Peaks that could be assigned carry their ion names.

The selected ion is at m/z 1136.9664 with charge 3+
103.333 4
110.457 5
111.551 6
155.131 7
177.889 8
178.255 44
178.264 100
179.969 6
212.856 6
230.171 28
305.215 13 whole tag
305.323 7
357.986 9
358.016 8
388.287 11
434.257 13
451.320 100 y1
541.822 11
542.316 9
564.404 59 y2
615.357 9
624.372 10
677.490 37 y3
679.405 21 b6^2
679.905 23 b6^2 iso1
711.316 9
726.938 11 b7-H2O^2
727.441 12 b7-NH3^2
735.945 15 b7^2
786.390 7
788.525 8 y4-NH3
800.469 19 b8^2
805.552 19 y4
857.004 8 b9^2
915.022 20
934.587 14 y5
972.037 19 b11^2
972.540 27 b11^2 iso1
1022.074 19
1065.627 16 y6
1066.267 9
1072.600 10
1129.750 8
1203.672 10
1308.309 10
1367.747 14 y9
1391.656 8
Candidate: EK[TMTpro]SEFK[TMTpro]LELDDVTSNMEQIIK[TMTpro]
Match confidence: 0.99
Modifications: a TMTpro tag on K2, a TMTpro tag on K6 and a TMTpro tag on K21; Calculated mass: 3407.8680 Da; Error: +2.8 ppm; Cleavages seen: 12 of 20; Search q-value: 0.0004

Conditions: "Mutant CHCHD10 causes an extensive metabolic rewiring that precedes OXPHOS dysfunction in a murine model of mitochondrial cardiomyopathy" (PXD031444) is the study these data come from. Taxonomy: Mus musculus. Conditions of this sample: material: heart. The protease here was trypsin. Note that the data were acquired on Orbitrap Fusion Lumos with HCD fragmentation.